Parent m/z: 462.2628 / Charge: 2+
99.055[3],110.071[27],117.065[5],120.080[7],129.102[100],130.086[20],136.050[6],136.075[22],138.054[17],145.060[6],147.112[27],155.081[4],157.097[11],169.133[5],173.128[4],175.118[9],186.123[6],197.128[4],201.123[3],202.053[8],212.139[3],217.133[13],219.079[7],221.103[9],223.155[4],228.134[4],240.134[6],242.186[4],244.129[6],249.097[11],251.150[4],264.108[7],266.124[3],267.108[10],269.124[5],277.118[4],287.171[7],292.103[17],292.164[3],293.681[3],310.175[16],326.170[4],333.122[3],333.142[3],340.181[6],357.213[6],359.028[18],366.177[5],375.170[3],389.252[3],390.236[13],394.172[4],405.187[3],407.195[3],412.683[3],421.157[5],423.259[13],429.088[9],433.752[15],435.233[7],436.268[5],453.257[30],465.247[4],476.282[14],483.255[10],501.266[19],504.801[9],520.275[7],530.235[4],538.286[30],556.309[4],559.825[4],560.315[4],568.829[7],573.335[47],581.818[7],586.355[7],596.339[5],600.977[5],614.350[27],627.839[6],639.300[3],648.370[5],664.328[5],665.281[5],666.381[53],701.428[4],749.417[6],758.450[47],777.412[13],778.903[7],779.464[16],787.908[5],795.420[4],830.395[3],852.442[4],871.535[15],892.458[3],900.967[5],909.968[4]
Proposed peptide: GSLKDIYK
Confidence: 99%
Close rivals: none
Molecular formula: C42H70N10O13 | Calculated mass: 922.5124 Da | Precursor error: -1.4 ppm | Intensity explained: 47% | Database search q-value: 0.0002 | Measured neutral mass: 922.511 Da
Marked peaks: a2 117.065; y1-H2O 129.102; y1-NH3 130.086; immonium Y 136.075; b2 145.060; y1 147.112; b3-H2O 240.134; y2-H2O 292.164; y2 310.175; int LKD 357.213; y6²⁺ 390.236; y3 423.259; y7²⁺ 433.752; precursor-H2O²⁺ 453.257; b5-H2O 483.255; b5 501.266; y4-H2O 520.275; y4 538.286; a6 586.355; b6-H2O 596.339; b6 614.350; y5-H2O 648.370; y5 666.381; a7 749.417; b7 777.412; y6 779.464

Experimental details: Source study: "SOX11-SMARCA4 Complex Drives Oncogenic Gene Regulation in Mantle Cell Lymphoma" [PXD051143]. Organism of origin: Homo sapiens. Protease: trypsin. Acquired on Orbitrap Fusion Lumos with HCD.